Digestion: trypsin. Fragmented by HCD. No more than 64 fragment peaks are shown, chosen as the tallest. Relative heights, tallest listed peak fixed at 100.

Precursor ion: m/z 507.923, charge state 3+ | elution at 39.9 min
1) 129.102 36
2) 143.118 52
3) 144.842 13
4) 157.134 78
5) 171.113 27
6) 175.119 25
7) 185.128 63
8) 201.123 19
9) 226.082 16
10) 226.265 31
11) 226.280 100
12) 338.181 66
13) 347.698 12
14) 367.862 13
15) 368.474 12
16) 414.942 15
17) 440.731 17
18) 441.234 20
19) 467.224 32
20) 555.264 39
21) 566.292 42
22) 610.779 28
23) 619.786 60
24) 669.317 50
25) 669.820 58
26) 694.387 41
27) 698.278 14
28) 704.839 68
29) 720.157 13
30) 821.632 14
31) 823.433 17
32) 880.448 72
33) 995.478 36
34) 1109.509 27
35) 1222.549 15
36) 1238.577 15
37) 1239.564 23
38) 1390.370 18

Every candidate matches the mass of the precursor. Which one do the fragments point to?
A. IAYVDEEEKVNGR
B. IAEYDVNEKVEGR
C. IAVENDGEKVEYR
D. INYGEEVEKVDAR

Choice C (IAVENDGEKVEYR).

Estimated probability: 0.99
Interpreted peaks: int AV-CO at 143.118, a(2) at 157.134, int AV at 171.113, y(1) at 175.119, b(2) at 185.128, y(2) at 338.181, y(5)²⁺ at 347.698, y(7)²⁺ at 440.731, y(3) at 467.224, y(9)²⁺ at 555.264, y(4) at 566.292, y(10)-H2O²⁺ at 610.779, y(10)²⁺ at 619.786, y(11)²⁺ at 669.317, y(11)²⁺ isotope at 669.820, y(5) at 694.387, y(12)²⁺ at 704.839, y(6) at 823.433, y(7) at 880.448, y(8) at 995.478, y(9) at 1109.509